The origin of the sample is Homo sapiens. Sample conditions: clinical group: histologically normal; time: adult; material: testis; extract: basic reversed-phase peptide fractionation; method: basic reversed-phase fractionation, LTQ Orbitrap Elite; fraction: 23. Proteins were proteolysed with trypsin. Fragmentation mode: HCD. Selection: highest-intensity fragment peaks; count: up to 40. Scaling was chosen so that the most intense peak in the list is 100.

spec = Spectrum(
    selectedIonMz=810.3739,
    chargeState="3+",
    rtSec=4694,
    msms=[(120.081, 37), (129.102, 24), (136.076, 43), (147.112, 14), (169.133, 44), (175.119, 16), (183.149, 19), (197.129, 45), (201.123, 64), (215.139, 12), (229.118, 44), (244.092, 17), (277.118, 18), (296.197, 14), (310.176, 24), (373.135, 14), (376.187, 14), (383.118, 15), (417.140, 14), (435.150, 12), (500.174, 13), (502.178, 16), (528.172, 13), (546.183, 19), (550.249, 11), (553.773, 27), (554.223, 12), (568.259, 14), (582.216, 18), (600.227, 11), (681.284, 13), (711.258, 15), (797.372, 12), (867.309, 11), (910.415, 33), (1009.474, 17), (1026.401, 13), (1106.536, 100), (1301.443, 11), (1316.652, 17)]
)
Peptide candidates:
1. DIFEEDNYSPIPVVNEEEYK | 99%
Modifications: none | Chemical formula: C109H157N23O40 | Error: +1.7 ppm | Share of listed intensity explained: 72% | Cleavages seen: 9 of 19 | Protein's organism: Homo sapiens | Residues whose order the peaks leave open: D1-I2, E4-Y8, S9-I11, V14-E16
Annotation:
m/z 120.081: immonium F
m/z 129.102: y1-H2O
m/z 136.076: immonium Y
m/z 147.112: y1
m/z 169.133: int(PV-CO)
m/z 197.129: int(PV)
m/z 201.123: a2
m/z 229.118: b2
m/z 244.092: int(NE)
m/z 277.118: int(FE)
m/z 296.197: int(PVV)
m/z 310.176: y2
m/z 373.135: int(NEE)
m/z 376.187: b3
m/z 502.178: int(NEEE)
m/z 550.249: y4-H2O
m/z 553.773: y9^2+
m/z 568.259: y4
m/z 910.415: y7
m/z 1009.474: y8
m/z 1026.401: b8
m/z 1106.536: y9